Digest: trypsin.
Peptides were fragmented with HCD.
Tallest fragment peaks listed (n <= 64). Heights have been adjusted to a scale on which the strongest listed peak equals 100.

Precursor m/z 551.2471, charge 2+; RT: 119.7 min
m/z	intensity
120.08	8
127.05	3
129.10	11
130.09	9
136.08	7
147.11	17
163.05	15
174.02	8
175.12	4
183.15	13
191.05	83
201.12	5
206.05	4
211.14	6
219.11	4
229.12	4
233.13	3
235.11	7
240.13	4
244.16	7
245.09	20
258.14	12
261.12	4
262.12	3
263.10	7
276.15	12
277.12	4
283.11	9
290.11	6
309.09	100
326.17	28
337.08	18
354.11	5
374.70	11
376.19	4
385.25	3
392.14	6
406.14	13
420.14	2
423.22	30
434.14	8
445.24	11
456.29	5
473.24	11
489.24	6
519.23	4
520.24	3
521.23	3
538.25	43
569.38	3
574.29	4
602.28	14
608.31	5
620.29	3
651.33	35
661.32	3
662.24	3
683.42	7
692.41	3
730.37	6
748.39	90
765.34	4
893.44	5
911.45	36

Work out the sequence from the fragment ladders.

The precursor sits at m/z 551.2471 with charge 2+, so the neutral mass is 1100.480 Da.

y series, C-terminal end first, starting from the mass of water plus a proton (19.018):
y1 147.11: +128.09 = K
y2 276.15: +129.04 = E
y3 423.22: +147.07 = F
y4 538.25: +115.03 = D
y5 651.33: +113.08 = L/I
y6 748.39: +97.06 = P
y7 911.45: +163.06 = Y
Between the last y ion and the whole peptide (MH+): 190.04 = M(+15.99) with the terminal +43.01

b series | from N-terminus | start H+ (1.007):
b1 191.05: +190.04 = M(+15.99) with the terminal +43.01
b2 354.11: +163.06 = Y

Matched peptide: [Carbamyl]-M[Oxidation]YPIDFEK. Calculated mass: 1100.485 Da. The masses do not tell L from I, so that choice is not read from the ladders.

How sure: very strong, 99%
Ion assignments: 748.39 y6+, 191.05 b1+, 538.25 y4+, 911.45 y7+, 651.33 y5+, 423.22 y3+, 326.17 y5++, 147.11 y1+, 163.05 a1+, 602.28 internal-PIDFE, 183.15 internal-PI-CO, 258.14 y2-H2O+, 276.15 y2+, 473.24 internal-PIDF, 374.70 y6++, 129.10 y1-H2O+, 130.09 y1-NH3+, 120.08 Imm-F, 136.08 Imm-Y, 263.10 internal-DF, 235.11 internal-DF-CO, 489.24 internal-YPID, 290.11 b2-CH4SO+, 392.14 internal-DFE, 211.14 internal-PI, 730.37 y6-H2O+, 201.12 internal-ID-CO, 893.44 y7-H2O+, 354.11 b2+, 229.12 internal-ID, 277.12 internal-FE, 261.12 internal-YP, 376.19 internal-IDF, 520.24 y4-H2O+, 521.23 y4-NH3+, 233.13 internal-YP-CO